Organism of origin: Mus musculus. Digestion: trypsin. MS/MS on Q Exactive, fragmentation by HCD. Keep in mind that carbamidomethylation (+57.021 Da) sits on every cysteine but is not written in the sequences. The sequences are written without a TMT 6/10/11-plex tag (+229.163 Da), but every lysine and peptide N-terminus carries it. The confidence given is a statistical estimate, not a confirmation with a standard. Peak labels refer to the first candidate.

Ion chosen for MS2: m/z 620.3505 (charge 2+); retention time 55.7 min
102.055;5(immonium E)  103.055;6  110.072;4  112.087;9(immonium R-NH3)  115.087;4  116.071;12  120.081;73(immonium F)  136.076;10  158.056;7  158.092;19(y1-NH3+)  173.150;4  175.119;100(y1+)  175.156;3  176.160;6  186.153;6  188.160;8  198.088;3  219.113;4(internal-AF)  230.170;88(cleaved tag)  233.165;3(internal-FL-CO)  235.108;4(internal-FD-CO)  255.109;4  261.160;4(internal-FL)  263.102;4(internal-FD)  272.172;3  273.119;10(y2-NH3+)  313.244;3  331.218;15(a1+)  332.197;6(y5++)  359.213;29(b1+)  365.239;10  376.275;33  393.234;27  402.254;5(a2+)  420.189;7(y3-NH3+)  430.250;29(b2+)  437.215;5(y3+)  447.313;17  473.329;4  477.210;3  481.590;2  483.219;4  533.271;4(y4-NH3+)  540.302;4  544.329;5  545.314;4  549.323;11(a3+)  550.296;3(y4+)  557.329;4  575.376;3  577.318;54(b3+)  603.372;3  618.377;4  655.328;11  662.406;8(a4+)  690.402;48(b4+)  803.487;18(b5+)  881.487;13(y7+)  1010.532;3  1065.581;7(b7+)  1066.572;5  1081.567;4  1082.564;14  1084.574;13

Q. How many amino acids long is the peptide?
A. The peptide has 8 residues.

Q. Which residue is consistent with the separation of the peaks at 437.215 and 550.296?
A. With a residue mass of 113.084, leucine or isoleucine (L/I) matches the gap of 113.081.

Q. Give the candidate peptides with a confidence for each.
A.
#1 EAFLLFDR (almost certain, 99%)

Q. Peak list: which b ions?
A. b1, b2, b3, b4, b5 and b7.

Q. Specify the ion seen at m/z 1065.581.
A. mz=1065.581; ion=b7+; description=the first 7 residues (EAFLLFD), charge 1+